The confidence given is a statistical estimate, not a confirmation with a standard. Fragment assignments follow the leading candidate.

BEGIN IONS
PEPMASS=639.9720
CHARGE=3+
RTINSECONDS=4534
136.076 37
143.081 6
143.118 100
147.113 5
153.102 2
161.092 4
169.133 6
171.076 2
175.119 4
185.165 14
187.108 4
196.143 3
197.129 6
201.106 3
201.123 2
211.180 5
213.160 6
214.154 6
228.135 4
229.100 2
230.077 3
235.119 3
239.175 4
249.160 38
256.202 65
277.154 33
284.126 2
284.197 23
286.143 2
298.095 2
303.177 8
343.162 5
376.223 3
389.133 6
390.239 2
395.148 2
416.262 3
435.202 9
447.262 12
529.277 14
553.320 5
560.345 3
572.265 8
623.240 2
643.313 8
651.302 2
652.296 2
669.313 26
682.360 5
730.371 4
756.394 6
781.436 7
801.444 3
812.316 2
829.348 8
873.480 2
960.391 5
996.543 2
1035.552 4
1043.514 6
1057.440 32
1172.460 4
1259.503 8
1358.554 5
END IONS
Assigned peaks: 147.113: y1; 435.202: y3; 572.265: y4; 669.313: y5; 829.348: y6; 960.391: y7; 1057.440: y8; 1172.460: y9; 1259.503: y10; 1358.554: y11; 284.197: b2; 447.262: b3; 560.345: b4; 652.296: y5-NH3; 812.316: y6-NH3; 143.118: a1; 256.202: a2; 185.165: IV-CO internal; 187.108: VS internal; 201.106: PM-CO internal; 213.160: IV internal; 229.100: PM internal; 235.119: PH internal; 249.160: LY-CO internal; 277.154: LY internal; 298.095: HC(+57.02) internal; 376.223: YIV internal; 389.133: PMC(+57.02) internal; 390.239: LYI internal; 395.148: C(+57.02)PH internal; 623.240: PMC(+57.02)PH internal; 136.076: imm(Y)
Best match: (+57.02)-ILYIVSDPMC(+57.02)PHC(+57.02)QK
Reliability: likely, 75%
Next best: none of these - unlikely, 25%

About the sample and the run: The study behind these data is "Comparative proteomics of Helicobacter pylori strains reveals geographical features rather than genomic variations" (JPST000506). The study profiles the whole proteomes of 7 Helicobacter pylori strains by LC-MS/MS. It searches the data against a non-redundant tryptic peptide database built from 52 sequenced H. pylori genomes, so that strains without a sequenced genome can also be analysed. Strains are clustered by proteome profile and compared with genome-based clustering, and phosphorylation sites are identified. Sample conditions: organism: Helicobacter pylori. Digestion was done with trypsin.